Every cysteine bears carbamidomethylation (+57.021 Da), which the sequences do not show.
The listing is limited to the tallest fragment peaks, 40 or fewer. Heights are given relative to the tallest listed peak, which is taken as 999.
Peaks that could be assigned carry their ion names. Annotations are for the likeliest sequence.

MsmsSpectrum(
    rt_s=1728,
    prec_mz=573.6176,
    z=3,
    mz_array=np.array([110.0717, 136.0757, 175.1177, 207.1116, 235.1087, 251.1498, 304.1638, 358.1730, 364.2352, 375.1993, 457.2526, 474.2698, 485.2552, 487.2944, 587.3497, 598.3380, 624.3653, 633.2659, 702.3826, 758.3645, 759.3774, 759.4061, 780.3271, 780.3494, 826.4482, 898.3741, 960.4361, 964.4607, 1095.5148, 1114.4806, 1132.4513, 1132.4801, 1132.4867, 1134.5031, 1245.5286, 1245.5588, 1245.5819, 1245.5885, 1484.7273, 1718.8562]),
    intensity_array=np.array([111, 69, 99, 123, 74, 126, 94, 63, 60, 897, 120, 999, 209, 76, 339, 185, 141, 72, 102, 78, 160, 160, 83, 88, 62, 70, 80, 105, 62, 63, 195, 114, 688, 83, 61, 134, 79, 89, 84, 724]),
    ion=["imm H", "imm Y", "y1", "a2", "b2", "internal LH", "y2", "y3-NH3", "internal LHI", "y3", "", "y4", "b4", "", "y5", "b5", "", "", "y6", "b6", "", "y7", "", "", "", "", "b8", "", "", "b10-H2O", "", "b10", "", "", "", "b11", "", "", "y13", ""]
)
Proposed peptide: AYLHICSDGDLVAER
Posterior probability: 0.90
Theoretical neutral mass: 1717.8094 Da | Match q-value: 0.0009 | Neutral mass: 1717.831 Da | Order not fixed by the main ion series: A1-Y2, L3-H4, S7-D8

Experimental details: The sample under study is from Schistosoma haematobium. Sample conditions: strain: Egyptian strain. Protein digestion was performed with trypsin. Note that the instrument was TripleTOF 5600.